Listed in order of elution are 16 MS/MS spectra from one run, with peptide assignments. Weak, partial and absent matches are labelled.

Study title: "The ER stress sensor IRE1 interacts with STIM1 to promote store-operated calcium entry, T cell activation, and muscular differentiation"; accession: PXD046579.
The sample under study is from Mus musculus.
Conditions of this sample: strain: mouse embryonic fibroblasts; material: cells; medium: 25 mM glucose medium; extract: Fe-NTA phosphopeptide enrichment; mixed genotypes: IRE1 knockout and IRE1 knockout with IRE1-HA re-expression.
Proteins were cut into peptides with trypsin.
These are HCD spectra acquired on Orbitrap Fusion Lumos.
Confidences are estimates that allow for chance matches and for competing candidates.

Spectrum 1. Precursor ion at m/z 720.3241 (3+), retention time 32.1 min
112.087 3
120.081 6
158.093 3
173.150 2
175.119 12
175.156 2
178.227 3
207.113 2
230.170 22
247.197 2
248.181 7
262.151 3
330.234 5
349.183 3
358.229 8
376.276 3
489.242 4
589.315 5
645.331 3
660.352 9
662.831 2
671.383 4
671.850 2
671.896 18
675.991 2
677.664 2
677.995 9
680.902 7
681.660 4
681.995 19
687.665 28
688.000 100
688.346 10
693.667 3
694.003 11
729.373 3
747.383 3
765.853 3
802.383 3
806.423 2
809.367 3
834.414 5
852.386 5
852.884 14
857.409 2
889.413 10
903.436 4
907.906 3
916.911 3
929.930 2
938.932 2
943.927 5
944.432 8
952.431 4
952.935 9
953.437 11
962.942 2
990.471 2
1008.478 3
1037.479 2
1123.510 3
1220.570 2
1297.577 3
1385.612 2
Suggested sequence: [TMT6plex]-QSSGASSSSFSSSRAS[Phospho]SSR 0.65; [TMT6plex]-QSSGASSSSFSSS[Phospho]RASSSR 0.10; [TMT6plex]-QSSGASSSSFSS[Phospho]SRASSSR 0.05; [TMT6plex]-QSSGASSSSFS[Phospho]SSRASSSR 0.05
Positional isomers that this scan does not fully resolve.
Taxon: Mus musculus
Matched peaks under the best match:
687.665 parent-H3PO4^3
230.170 whole tag
175.119 y1
660.352 b5
358.229 b1
120.081 imm F
589.315 b4
330.234 a1
834.414 b7
852.386 y18-H3PO4^2
489.242 y5-H3PO4
903.436 b8-H2O
747.383 b6
112.087 imm R-NH3
158.093 y1-NH3
262.151 y2
729.373 b6-H2O
1008.478 b9
349.183 y3
990.471 b9-H2O
806.423 a7

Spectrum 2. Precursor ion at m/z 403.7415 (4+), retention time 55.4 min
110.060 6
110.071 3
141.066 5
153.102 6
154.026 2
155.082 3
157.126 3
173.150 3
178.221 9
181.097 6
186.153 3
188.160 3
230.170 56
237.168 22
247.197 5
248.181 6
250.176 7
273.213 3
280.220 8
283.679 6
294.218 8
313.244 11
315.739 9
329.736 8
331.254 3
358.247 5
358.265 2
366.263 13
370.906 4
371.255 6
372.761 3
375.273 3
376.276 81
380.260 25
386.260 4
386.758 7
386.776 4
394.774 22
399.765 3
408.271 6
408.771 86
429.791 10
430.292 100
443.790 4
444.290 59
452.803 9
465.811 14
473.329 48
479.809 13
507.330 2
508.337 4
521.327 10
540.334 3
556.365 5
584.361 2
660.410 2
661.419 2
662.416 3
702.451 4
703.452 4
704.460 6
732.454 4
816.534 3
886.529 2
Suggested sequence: [TMT6plex]-K[TMT6plex]ATGAAT[Phospho]PK[TMT6plex] 0.99
Matched peaks:
408.771 b4^2
376.276 y1
444.290 b5^2
230.170 whole tag
473.329 y2
380.260 b3^2
237.168 y2^2
479.809 b6^2
521.327 b7-H3PO4^2
329.736 b2^2
294.218 b1^2
371.255 b3-H2O^2
556.365 y3-H3PO4
399.765 b4-H2O^2
816.534 b4
358.265 y1-H2O

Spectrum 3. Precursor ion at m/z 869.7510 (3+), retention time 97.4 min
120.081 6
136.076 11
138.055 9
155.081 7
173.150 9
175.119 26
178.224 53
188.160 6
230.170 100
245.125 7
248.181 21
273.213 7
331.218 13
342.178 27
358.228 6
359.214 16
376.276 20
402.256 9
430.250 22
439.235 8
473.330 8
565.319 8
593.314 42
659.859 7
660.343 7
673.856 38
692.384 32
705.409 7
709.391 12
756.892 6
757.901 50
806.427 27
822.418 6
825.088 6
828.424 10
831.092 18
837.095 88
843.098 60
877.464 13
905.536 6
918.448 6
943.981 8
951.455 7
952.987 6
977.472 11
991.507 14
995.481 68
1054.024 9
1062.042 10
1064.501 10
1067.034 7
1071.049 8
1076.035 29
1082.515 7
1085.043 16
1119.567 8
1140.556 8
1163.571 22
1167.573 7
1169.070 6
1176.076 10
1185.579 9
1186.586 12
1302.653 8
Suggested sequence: [TMT6plex]-EAYVNANQARVS[Phospho]PSTSYTPSR 0.99
Taxon: Mus musculus
Matched peaks:
230.170 whole tag
837.095 parent-H3PO4^3
995.481 y9
757.901 b12-H3PO4^2
593.314 b3
673.856 b10^2
692.384 b4
1076.035 b18-H3PO4^2
806.427 b5
342.178 y3-NH3
175.119 y1
1163.571 y11-H3PO4
430.250 b2
359.214 b1
991.507 b7
331.218 a1
877.464 b6
136.076 imm Y
977.472 y9-H2O
1064.501 y10-H3PO4
402.256 a2
943.981 b16-H3PO4^2
1119.567 b8
565.319 a3
660.343 y12-H3PO4^2
245.125 y2-NH3

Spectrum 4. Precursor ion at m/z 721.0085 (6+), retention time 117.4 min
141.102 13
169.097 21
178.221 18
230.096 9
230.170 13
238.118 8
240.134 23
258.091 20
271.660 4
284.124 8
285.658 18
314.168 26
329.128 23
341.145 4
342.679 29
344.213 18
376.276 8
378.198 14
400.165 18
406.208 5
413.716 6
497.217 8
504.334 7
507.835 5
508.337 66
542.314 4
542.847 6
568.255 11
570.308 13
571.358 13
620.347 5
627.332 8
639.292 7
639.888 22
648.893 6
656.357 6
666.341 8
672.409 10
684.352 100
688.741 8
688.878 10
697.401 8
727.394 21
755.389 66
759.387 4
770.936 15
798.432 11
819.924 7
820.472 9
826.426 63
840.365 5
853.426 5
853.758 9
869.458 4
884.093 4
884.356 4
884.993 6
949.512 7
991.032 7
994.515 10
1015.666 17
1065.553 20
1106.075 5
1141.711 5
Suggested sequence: [TMT6plex]-GGPEGGAAPAAPC[Carbamidomethyl]AAGSGPADTEM[Oxidation]EEVFDHGS[Phospho]PGK[TMT6plex]QK[TMT6plex] 0.99
Taxon: Mus musculus
Matched peaks:
684.352 b6
755.389 b7
508.337 y5^2
826.426 b8
329.128 internal APC[Carbamidomethyl]
240.134 internal AAP
639.888 y8-H3PO4^2
727.394 a7
169.097 internal AP
258.091 internal PC[Carbamidomethyl]
1065.553 b11
400.165 internal FDH
344.213 b2
1015.666 y5
770.936 y10-H3PO4^2
141.102 internal AP-CO
230.170 whole tag
570.308 b4
571.358 y7-H3PO4^2
568.255 internal PAAPC[Carbamidomethyl]A
798.432 a8
688.878 y8^2
994.515 b10
230.096 internal PC[Carbamidomethyl]-CO
820.472 y11-H3PO4^2
666.341 b6-H2O
376.276 y1
627.332 b5
284.124 internal GPE
497.217 internal PAAPC[Carbamidomethyl]
697.401 y9-H3PO4^2
949.512 y13-H3PO4^2
819.924 y10^2
504.334 y2
884.993 y12-H3PO4^2
542.847 y6-H3PO4^2
656.357 a6
620.347 y7^2
1141.711 y7-H3PO4
341.145 internal GPEG
542.314 a4
869.458 y11^2

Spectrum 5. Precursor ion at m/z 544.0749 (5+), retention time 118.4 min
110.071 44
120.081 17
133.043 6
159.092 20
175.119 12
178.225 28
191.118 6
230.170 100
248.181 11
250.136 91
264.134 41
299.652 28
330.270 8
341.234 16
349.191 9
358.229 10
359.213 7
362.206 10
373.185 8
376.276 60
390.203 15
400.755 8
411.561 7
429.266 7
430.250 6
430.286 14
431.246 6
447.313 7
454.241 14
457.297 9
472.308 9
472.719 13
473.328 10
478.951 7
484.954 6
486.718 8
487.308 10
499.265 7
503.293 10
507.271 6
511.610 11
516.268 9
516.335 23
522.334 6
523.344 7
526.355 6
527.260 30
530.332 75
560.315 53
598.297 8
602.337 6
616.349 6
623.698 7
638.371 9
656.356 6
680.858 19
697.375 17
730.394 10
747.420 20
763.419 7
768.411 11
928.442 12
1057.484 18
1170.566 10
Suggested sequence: [TMT6plex]-C[Carbamidomethyl]HAFEK[TMT6plex]EWIEC[Carbamidomethyl]AHGIGGTR 0.99
Taxon: Mus musculus
Matched peaks:
230.170 whole tag
560.315 y6
110.071 imm H
264.134 b2^2
527.260 b2
299.652 b3^2
159.092 imm W
680.858 b7^2
1057.484 y10
120.081 imm F
697.375 y7
390.203 b1
454.241 b7^3
928.442 y9
175.119 y1
768.411 y8
1170.566 y11
362.206 a1
503.293 y5
516.268 b8^3
349.191 y7^2
373.185 b4^2
598.297 b3
763.419 internal FEK[TMT6plex]E
499.265 a2
616.349 internal EK[TMT6plex]E
133.043 imm C(cam)

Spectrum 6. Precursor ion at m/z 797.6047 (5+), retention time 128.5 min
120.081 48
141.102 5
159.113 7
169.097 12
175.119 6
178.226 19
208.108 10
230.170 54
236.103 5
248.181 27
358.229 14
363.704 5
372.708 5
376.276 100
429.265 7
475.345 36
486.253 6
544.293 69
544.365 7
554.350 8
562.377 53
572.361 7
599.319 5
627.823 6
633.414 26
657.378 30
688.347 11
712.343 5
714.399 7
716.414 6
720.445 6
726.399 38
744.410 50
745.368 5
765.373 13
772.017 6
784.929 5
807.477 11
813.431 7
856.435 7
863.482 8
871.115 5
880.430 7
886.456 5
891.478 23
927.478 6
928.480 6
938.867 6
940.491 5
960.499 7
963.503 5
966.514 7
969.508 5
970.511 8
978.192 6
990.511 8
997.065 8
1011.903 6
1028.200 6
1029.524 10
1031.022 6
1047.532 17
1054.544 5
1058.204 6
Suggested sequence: [TMT6plex]-QADLSFSS[Phospho]PVEM[Oxidation]K[TMT6plex]NEK[TMT6plex]SEEEQSSASVK[TMT6plex] 0.55; [TMT6plex]-QADLSFS[Phospho]SPVEM[Oxidation]K[TMT6plex]NEK[TMT6plex]SEEEQSSASVK[TMT6plex] 0.40
Positional isomers that this scan does not fully resolve.
Taxon: Mus musculus
Matched peaks under the best match:
376.276 y1
544.293 b3
230.170 whole tag
562.377 y3
744.410 b5
120.081 imm F
726.399 b5-H2O
475.345 y2
657.378 b4
633.414 y4
891.478 b6
1047.532 b8-H3PO4
358.229 b1
807.477 y6
863.482 a6
429.265 b2
544.365 y3-H2O
960.499 b7-H2O
720.445 y5
716.414 a5

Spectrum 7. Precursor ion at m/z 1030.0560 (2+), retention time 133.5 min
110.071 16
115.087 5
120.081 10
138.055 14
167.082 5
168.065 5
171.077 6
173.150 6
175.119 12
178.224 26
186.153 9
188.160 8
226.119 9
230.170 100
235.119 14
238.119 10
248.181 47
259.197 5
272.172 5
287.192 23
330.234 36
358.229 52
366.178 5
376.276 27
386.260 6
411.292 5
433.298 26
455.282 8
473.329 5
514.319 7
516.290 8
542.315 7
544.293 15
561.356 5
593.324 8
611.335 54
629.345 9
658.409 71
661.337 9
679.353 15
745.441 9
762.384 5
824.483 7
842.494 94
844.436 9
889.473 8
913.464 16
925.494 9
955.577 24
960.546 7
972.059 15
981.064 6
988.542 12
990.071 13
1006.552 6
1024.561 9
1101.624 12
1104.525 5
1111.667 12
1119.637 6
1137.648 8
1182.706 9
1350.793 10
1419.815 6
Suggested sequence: [TMT6plex]-GAPSS[Phospho]PAAGVLPSPQGK[TMT6plex] 0.99
Taxon: Mus musculus
Matched peaks:
230.170 whole tag
842.494 y6
658.409 y4
611.335 b5-H3PO4
358.229 b2
330.234 a2
376.276 y1
433.298 y2
955.577 y7
287.192 b1
1111.667 y9
1350.793 y12
226.119 internal PQ
1182.706 y10
745.441 y5
455.282 b3
824.483 y6-H2O
542.315 b4
514.319 a4
1419.815 y13-H3PO4
1006.552 b10-H3PO4
1119.637 b11-H3PO4
981.064 parent-H3PO4^2
259.197 a1
1104.525 b10
561.356 y3

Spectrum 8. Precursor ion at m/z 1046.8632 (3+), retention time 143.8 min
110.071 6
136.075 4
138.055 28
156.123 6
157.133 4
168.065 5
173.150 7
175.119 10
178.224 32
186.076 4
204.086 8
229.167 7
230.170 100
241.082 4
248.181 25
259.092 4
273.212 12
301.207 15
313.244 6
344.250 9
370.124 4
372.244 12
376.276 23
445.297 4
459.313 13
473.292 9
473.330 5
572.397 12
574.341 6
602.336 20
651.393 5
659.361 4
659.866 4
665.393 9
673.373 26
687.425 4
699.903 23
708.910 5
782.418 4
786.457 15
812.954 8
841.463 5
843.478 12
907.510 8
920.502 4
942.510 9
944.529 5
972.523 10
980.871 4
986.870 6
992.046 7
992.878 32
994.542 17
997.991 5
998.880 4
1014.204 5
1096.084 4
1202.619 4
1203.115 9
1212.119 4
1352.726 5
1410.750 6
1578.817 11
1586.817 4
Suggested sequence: [TMT6plex]-AATEALGEK[TMT6plex]S[Phospho]PEGTTVSGYDIM[Oxidation]K[TMT6plex] 0.99
Taxon: Mus musculus
Matched peaks:
230.170 whole tag
673.373 b5
699.903 b10-H3PO4^2
376.276 y1
602.336 b4
994.542 y7-CH4SO
301.207 b1
786.457 b6
459.313 y2-CH4SO
372.244 b2
572.397 y3-CH4SO
273.212 a1
843.478 b7
1578.817 y13-CH4SO
972.523 b8
1203.115 b20-H3PO4^2
473.292 b3
665.393 b9^2
344.250 a2
942.510 b15-H3PO4^2
812.954 b12-H3PO4^2
907.510 y6-CH4SO
992.046 b16-H3PO4^2
574.341 a4
841.463 b13-H3PO4^2
1352.726 y11-CH4SO
1014.204 parent-H3PO4^3
944.529 a8
687.425 y4-CH4SO
136.075 imm Y
445.297 a3

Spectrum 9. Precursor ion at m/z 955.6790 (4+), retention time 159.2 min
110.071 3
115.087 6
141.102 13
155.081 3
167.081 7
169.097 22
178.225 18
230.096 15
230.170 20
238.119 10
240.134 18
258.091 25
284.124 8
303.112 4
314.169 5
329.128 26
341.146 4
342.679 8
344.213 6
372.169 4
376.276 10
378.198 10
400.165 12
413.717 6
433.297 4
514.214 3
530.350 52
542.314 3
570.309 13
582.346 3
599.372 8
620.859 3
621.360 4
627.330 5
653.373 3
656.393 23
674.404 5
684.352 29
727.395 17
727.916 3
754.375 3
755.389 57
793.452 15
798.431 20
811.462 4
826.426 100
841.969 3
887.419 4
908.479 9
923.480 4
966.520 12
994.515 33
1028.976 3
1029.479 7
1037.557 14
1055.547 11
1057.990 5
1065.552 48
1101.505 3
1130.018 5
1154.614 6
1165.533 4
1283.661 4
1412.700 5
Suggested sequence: [TMT6plex]-GGPEGGAAPAAPC[Carbamidomethyl]AAGSGPADTEMEEVFDHGS[Phospho]PGK[TMT6plex] 0.99
Taxon: Mus musculus
Matched peaks:
826.426 b8
755.389 b7
530.350 y3
1065.552 b11
994.515 b10
684.352 b6
329.128 internal APC[Carbamidomethyl]
258.091 internal PC[Carbamidomethyl]
656.393 y5-H3PO4
169.097 internal AP
230.170 whole tag
798.431 a8
240.134 internal AAP
727.395 a7
793.452 y6-H3PO4
230.096 internal PC[Carbamidomethyl]-CO
1037.557 a11
570.309 b4
141.102 internal AP-CO
400.165 internal FDH
966.520 a10
1055.547 y8-H3PO4
376.276 y1
908.479 y7-H3PO4
599.372 y4-H3PO4
284.124 internal GPE
1029.479 y17-H3PO4^2 13C
344.213 b2
1154.614 y9-H3PO4
627.330 b5
1412.700 y11-H3PO4
433.297 y2
303.112 internal C[Carbamidomethyl]AA
1283.661 y10-H3PO4
887.419 y14-H3PO4^2
923.480 b9
341.146 internal GPEG
110.071 imm H
155.081 internal GP
542.314 a4
1028.976 y17-H3PO4^2
754.375 y5
514.214 internal PADTE

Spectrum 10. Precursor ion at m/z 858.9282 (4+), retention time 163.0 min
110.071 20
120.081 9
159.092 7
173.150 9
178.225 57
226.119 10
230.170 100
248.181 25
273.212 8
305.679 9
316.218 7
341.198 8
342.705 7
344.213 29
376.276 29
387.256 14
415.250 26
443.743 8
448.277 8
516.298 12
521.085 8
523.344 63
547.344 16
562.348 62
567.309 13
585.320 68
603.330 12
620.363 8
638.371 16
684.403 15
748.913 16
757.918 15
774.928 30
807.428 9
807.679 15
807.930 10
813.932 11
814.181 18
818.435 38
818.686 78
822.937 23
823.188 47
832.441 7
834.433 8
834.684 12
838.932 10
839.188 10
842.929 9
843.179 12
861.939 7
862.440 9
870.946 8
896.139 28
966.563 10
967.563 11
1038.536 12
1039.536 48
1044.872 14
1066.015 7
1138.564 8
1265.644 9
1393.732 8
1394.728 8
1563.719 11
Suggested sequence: [TMT6plex]-NATS[Phospho]PQVQRPSFM[Oxidation]DYFDK[TMT6plex]QDFK[TMT6plex] 0.70; [TMT6plex]-NATSPQVQRPS[Phospho]FM[Oxidation]DYFDK[TMT6plex]QDFK[TMT6plex] 0.20
Positional isomers that this scan does not fully resolve.
Taxon: Mus musculus
Matched peaks under the best match:
230.170 whole tag
585.320 b4-H3PO4
523.344 y2
562.348 y5^2
774.928 y8^2
376.276 y1
344.213 b1
415.250 b2
638.371 y3
387.256 a2
843.179 parent-CH4SO^4 13C
516.298 b3
834.684 parent-H3PO4^4 13C
120.081 imm F
842.929 parent-CH4SO^4
834.433 parent-H3PO4^4
620.363 y3-H2O
316.218 a1
832.441 y9^2

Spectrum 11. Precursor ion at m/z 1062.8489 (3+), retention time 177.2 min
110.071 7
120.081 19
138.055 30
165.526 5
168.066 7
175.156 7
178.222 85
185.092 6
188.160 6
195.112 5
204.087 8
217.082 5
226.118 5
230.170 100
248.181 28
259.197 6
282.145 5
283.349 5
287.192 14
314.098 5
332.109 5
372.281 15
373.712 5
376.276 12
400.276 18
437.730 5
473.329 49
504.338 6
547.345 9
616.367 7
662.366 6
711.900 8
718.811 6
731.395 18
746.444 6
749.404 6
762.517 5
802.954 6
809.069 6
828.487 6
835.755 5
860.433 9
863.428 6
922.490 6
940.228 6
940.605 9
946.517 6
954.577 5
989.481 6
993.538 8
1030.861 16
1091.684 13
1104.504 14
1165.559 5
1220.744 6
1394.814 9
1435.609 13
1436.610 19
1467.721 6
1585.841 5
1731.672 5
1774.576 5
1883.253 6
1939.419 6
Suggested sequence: [TMT6plex]-GLFS[Phospho]DEEDSEDLFSSQSSSK[TMT6plex]PK[TMT6plex] 0.98
Taxon: Mus musculus
Matched peaks:
230.170 whole tag
473.329 y2
120.081 imm F
1436.610 b11-H3PO4 13C
731.395 b5-H3PO4
400.276 b2
372.281 a2
1104.504 b8-H3PO4
287.192 b1
1435.609 b11-H3PO4
1091.684 y6
376.276 y1
860.433 b6-H3PO4
547.345 b3
616.367 b4-H3PO4
989.481 b7-H3PO4
259.197 a1
314.098 internal EDS-H2O
332.109 internal EDS

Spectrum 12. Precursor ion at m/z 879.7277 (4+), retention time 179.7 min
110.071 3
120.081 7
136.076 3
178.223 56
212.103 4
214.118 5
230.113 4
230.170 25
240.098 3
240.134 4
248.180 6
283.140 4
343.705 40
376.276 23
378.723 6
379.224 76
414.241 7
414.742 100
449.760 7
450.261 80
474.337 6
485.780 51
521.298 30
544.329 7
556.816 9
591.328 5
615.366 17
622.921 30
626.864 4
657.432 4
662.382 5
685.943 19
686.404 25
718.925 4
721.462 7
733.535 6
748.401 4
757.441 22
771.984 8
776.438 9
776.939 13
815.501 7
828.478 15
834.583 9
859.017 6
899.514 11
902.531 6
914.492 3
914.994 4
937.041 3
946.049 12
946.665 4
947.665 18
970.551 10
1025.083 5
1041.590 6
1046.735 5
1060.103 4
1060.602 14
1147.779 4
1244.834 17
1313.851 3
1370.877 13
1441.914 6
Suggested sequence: [TMT6plex]-ATAAAAAAAAAASVASASSSSTAGS[Phospho]PTVLTK[TMT6plex]K[TMT6plex] 0.99
Taxon: Mus musculus
Matched peaks:
622.921 y7^2
686.404 b6
230.170 whole tag
376.276 y1
757.441 b7
685.943 y9-H3PO4^2
947.665 y4
615.366 b5
1244.834 y7
828.478 b8
1060.602 y18-H3PO4^2
1370.877 y9-H3PO4
946.049 y15-H3PO4^2
899.514 b9
970.551 b10
834.583 y3
771.984 y11-H3PO4^2
815.501 y12-H3PO4^2
721.462 y10-H3PO4^2
544.329 b4
902.531 y14-H3PO4^2
1041.590 b11
859.017 y13-H3PO4^2
733.535 y2
474.337 y4^2
1441.914 y10-H3PO4
214.118 internal AAA
1046.735 y5
1025.083 y17-H3PO4^2
1147.779 y6
657.432 y8-H3PO4^2
212.103 internal AAS-H2O
230.113 internal AAS
1313.851 y8-H3PO4

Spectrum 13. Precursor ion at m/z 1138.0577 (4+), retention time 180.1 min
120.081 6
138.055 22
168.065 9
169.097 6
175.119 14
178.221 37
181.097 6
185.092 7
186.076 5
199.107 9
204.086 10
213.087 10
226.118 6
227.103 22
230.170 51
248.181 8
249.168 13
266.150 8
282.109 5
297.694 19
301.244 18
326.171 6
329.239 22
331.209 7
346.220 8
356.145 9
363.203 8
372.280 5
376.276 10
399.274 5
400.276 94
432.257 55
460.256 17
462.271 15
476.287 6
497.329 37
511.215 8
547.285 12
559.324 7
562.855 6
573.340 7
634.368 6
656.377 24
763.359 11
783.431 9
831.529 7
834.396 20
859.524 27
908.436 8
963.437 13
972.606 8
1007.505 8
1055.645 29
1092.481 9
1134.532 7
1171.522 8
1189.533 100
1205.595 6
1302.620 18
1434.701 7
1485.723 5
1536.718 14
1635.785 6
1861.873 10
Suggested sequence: [TMT6plex]-VAPPPPALT[Phospho]PDSQTVDSSC[Carbamidomethyl]K[TMT6plex]TPEVSFLPEEASEDTGVR 0.90
Taxon: Mus musculus
Matched peaks:
1189.533 y11
400.276 b2
432.257 y4
230.170 whole tag
497.329 b3
1055.645 b9-H3PO4
859.524 b7
329.239 b1
227.103 internal PE
834.396 y8
1302.620 y12
301.244 a1
460.256 internal PPPPA
1536.718 y14
175.119 y1
963.437 y9
547.285 y5
763.359 y7
213.087 internal PD
1861.873 y17
199.107 internal TP
356.145 internal PEE
1092.481 y10
972.606 b8
1171.522 y11-H2O
363.203 internal APPP
266.150 internal APP
573.340 internal PPPPAL
831.529 a7
1434.701 y24^2
185.092 internal PD-CO
331.209 y3
169.097 internal AP
181.097 internal TP-H2O
326.171 internal PEV
120.081 imm F
1635.785 y15
476.287 internal PPPAL
372.280 a2

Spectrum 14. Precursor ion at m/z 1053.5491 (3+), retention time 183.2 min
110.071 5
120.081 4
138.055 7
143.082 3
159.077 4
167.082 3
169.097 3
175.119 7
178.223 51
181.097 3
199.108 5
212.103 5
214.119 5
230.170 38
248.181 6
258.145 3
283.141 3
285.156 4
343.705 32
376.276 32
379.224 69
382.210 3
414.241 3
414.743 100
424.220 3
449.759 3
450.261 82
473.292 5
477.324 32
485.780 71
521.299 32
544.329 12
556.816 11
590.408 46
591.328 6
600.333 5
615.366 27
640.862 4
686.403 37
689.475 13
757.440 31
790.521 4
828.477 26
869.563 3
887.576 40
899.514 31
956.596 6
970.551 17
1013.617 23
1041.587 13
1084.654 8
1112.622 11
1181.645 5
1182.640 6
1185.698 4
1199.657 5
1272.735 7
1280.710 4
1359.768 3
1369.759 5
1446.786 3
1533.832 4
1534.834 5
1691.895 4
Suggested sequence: [TMT6plex]-ATAAAAAAAAAASVASASSSSTAGS[Phospho]PTVLTK[TMT6plex] 0.99
Taxon: Mus musculus
Matched peaks:
590.408 y3
887.576 y6
230.170 whole tag
686.403 b6
477.324 y2
376.276 y1
899.514 b9
757.440 b7
615.366 b5
828.477 b8
1013.617 y8-H3PO4
970.551 b10
689.475 y4
1041.587 b11
544.329 b4
1112.622 b12
1084.654 y9-H3PO4
1272.735 y11-H3PO4
956.596 y7-H3PO4
1182.640 y9
1181.645 b13-H2O
473.292 b3
1369.759 b15
214.119 internal AAA
1199.657 b13
1534.834 y14-H3PO4 13C
199.108 internal PT
1280.710 b14-H2O
159.077 internal AS
790.521 y5
1691.895 y16-H3PO4
1185.698 y10-H3PO4
1533.832 y14-H3PO4
285.156 internal AAAA
143.082 internal AA
1359.768 y12-H3PO4
1446.786 y13-H3PO4
869.563 y6-H2O
181.097 internal PT-H2O
258.145 internal ASV

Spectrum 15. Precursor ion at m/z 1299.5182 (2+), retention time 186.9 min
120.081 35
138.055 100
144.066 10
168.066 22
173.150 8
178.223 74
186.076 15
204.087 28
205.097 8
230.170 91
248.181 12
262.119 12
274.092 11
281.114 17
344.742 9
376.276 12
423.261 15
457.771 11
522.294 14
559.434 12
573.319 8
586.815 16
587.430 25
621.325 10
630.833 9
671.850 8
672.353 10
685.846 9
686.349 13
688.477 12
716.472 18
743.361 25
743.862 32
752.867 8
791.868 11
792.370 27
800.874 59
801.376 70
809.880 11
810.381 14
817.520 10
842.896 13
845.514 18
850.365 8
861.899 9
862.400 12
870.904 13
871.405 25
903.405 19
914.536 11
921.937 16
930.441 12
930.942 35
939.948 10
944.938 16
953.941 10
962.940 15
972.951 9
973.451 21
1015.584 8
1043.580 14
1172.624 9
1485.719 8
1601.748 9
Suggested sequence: [TMT6plex]-K[TMT6plex]EES[Phospho]EES[Phospho]EDDM[Oxidation]GFGLFD 0.90
Taxon: Mus musculus
Matched peaks:
230.170 whole tag
120.081 imm F
587.430 b1
716.472 b2
845.514 b3
281.114 y2
1043.580 b5-H3PO4
559.434 a1
688.477 a2
914.536 b4-H3PO4
817.520 a3
1172.624 b6-H3PO4

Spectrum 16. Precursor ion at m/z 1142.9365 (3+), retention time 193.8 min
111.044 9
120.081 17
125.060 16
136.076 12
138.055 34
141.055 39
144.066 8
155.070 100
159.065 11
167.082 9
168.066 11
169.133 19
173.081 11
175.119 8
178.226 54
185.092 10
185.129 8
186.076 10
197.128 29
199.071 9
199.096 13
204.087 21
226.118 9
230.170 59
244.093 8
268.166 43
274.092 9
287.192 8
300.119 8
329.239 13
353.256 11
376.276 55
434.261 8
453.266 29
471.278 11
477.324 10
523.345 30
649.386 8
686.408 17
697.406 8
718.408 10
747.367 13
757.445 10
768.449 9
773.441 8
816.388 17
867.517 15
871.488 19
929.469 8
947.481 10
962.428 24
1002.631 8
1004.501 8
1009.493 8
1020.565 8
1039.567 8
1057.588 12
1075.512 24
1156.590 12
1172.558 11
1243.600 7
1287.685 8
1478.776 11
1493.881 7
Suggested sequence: [TMT6plex]-GPS[Phospho]PVSLGNQDTLPVAIALTESVNAYFK[TMT6plex] 0.90
Taxon: Mus musculus
Matched peaks:
230.170 whole tag
376.276 y1
268.166 internal PVA
523.345 y2
453.266 b3-H3PO4
871.488 y5
686.408 y3
120.081 imm F
816.388 b6-H2O
747.367 b5
1057.588 y7
136.076 imm Y
947.481 b7
757.445 y4
1004.501 b8
287.192 b1
929.469 b7-H2O
1020.565 b9-H3PO4
649.386 b5-H3PO4
1287.685 y9